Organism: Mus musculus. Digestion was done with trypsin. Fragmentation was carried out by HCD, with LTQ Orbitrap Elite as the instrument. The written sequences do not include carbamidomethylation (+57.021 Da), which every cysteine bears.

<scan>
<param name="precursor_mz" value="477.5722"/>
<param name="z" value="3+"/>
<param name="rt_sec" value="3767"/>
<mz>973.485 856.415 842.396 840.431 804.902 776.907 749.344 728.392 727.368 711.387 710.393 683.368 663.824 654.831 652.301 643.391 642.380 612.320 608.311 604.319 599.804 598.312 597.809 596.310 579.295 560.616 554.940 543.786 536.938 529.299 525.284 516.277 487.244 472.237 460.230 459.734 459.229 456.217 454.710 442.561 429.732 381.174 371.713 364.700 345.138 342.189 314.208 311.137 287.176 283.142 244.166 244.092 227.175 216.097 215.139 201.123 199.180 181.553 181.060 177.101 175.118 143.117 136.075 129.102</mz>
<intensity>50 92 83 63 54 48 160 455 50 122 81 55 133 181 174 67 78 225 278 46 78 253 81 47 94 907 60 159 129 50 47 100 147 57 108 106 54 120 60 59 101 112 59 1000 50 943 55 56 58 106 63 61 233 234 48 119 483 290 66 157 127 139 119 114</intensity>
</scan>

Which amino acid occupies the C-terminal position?
Residue: arginine (R).

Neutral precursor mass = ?
M = (m/z − 1.00728) × 3 = 1429.695 Da.

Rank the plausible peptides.
1. SQELDFVSHNVR	99%

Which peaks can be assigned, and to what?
{"608.311": "y10 2+", "216.097": "b2", "612.320": "y5", "543.786": "y9 2+", "487.244": "y8 2+", "663.824": "y11-NH3 2+", "175.118": "y1", "711.387": "y6", "429.732": "y7 2+", "345.138": "b3", "973.485": "y8", "525.284": "y4"}

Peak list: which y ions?
y1, y4, y5, y6, y7, y8, y9 and y10.

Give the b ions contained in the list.
b2 and b3.

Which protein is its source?
Nucleobindin-1 (Nucb1, Q02819), residues 85 to 96.